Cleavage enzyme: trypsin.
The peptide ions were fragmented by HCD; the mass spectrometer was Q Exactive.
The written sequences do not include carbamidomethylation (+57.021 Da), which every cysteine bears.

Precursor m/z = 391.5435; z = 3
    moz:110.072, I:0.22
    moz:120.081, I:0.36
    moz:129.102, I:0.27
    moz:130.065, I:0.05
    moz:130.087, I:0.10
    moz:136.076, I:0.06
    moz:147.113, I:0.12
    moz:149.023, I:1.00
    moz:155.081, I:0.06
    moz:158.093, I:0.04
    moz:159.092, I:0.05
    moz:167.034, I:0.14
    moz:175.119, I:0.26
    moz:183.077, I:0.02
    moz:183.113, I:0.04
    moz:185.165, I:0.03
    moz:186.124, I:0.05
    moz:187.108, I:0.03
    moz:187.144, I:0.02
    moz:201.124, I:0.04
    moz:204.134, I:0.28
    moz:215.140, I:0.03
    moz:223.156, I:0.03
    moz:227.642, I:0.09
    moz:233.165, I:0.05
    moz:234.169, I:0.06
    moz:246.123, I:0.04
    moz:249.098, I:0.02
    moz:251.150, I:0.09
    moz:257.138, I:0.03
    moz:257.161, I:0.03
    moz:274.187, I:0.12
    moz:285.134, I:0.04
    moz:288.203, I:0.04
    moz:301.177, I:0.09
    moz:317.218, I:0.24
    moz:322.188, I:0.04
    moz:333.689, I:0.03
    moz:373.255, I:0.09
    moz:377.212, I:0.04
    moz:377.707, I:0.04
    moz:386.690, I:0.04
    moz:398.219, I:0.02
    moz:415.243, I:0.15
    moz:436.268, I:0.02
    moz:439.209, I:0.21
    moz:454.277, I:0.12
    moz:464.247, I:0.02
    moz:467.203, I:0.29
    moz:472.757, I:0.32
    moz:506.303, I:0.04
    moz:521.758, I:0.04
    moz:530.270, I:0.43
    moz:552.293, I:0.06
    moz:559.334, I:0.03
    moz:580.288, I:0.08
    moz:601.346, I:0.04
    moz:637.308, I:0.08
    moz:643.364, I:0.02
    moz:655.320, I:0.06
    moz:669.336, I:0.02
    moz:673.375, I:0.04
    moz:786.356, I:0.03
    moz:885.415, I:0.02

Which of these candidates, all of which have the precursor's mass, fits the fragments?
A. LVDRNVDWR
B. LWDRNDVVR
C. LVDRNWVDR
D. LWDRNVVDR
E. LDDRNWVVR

LDDRNWVVR, listed as E. Matching the b and y ions to the spectrum gives 2 for A, 4 for B, 2 for C, 2 for D and 8 for E.

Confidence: 0.99
Interpreted peaks:
y1-NH3 158.093
imm(W) 159.092
y1 175.119
a2 201.124
y2-NH3 257.161
y2 274.187
y3 373.255
y6++ 415.243
y7-NH3++ 464.247
y7++ 472.757
y8-NH3++ 521.758
y8++ 530.270
y4 559.334
y5 673.375